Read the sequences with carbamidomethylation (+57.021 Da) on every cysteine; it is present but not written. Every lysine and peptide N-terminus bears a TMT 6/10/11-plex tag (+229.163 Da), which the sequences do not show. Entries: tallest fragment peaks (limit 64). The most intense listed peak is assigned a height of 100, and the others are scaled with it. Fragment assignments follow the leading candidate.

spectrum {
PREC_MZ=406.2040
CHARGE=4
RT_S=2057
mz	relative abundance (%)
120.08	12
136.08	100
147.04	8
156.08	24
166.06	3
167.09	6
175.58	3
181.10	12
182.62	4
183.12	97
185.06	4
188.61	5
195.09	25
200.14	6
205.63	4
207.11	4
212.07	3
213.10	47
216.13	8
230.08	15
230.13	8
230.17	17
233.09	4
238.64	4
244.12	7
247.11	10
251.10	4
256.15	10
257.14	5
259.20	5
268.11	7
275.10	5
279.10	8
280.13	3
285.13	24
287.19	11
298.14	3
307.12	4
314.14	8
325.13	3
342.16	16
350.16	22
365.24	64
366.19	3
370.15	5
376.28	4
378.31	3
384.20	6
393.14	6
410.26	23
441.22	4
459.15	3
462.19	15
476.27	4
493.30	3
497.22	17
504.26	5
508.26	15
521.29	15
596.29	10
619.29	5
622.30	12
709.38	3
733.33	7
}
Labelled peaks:
  120.08 immonium F
  136.08 immonium Y
  156.08 y1
  175.58 y3(2+)
  195.09 y2-H2O
  213.10 y2
  230.08 internal-DN
  230.17 intact tag
  251.10 internal-YD-CO
  257.14 internal-FH-CO
  279.10 internal-YD
  285.13 internal-FH
  342.16 internal-FHG
  350.16 y3
  365.24 a1
  384.20 internal-VFH
  393.14 internal-YDN
  441.22 internal-VFHG
  493.30 a2
  497.22 y4
  504.26 b2-NH3
  521.29 b2
  596.29 y5
  709.38 y6
Best candidate: YQYDNLVFHGH
P(correct): 99%
Formula: C73[13C]4H105N18[15N]O20; Error: -1.2 ppm; Intensity explained: 56%; Source protein: Hemocyanin type 1 (A0A7R6RYX0); Protein positions: 2785-2795; Observed mass: 1620.787 Da; Order not fixed by the main ion series: Y1-Q2, Y3-N5

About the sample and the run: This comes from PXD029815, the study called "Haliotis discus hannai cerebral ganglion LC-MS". Sample species: Haliotis discus hannai. Experimental condition: run type: fraction series; material: cerebral ganglion; time of day: 00:00 (group D) and 12:00 (group L) mixed in TMT set. Protein cleavage by trypsin. Run on LTQ FT, fragmented with HCD.